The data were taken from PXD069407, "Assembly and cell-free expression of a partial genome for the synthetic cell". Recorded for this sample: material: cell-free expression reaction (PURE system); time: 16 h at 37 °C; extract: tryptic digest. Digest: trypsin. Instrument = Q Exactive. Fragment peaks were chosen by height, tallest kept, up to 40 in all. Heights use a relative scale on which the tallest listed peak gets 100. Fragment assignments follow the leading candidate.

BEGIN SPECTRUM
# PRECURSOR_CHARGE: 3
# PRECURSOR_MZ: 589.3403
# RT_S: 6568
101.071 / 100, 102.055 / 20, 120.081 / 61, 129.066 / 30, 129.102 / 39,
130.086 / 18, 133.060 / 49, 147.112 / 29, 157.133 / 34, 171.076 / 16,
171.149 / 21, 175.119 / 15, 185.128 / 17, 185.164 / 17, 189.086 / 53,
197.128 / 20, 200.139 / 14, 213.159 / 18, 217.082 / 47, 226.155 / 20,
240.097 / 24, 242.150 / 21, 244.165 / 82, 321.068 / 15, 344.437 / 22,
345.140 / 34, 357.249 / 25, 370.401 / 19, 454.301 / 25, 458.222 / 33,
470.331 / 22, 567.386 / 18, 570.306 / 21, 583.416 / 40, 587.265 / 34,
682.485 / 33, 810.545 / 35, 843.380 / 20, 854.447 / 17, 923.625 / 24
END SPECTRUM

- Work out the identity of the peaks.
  {"y1": 147.112, "y2": 244.165, "y3": 357.249, "y4": 470.331, "y5": 583.416, "y6": 682.485, "y7": 810.545, "y8": 923.625, "b2": 217.082, "b3": 345.140, "b4": 458.222, "b5": 587.265, "b7": 843.380, "y1-H2O": 129.102, "y1-NH3": 130.086, "y2-H2O": 226.155, "a2": 189.086, "int(VL-CO)": 185.164, "int(VL)": 213.159, "int(QL)": 242.150, "int(LQVL)": 454.301, "Q immonium": 101.071, "E immonium": 102.055}

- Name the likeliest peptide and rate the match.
  SEQLEQQLQVLLLPK
Match probability: 99%
Alternatives: none in contention

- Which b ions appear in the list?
  b2, b3, b4, b5 and b7.

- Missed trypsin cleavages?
  There are none.